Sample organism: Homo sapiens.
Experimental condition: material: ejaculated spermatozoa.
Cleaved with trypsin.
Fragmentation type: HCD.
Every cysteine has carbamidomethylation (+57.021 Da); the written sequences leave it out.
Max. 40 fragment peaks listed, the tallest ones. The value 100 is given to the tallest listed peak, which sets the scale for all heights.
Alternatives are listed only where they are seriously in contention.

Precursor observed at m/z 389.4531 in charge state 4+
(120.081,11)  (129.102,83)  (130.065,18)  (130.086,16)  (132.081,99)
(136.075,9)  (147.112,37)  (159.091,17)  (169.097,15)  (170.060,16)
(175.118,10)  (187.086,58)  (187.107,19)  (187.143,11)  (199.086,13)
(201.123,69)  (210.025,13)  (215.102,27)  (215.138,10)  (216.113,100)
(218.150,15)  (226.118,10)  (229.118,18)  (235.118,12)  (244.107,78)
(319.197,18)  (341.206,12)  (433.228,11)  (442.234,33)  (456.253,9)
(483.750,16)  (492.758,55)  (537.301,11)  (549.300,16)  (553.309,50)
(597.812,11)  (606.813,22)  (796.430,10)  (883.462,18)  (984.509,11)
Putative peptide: GWVDLTSDKPHTAK [0.99]
PTMs: none
Intensity explained: 74%
Bonds covered: 12 of 13
From protein: Tetratricopeptide repeat protein 21A (TTC21A, Q8NDW8)
Location: 151-164
Protein's organism: Homo sapiens
Order not fixed by the main ion series: G1-W2
Ion assignments:
129.102: y1-H2O
130.086: y1-NH3
147.112: y1
159.091: imm W
187.107: internal VD-CO
187.143: internal LT-CO
201.123: y2-NH3
215.102: internal VD
215.138: internal LT
216.113: a2
218.150: y2
229.118: internal DL
235.118: internal PH
244.107: b2
319.197: y3
341.206: y6^2
433.228: y8-H2O^2
442.234: y8^2
456.253: y4
483.750: y9-H2O^2
492.758: y9^2
549.300: y10^2
553.309: y5
597.812: y11-H2O^2
606.813: y11^2
796.430: y7
883.462: y8
984.509: y9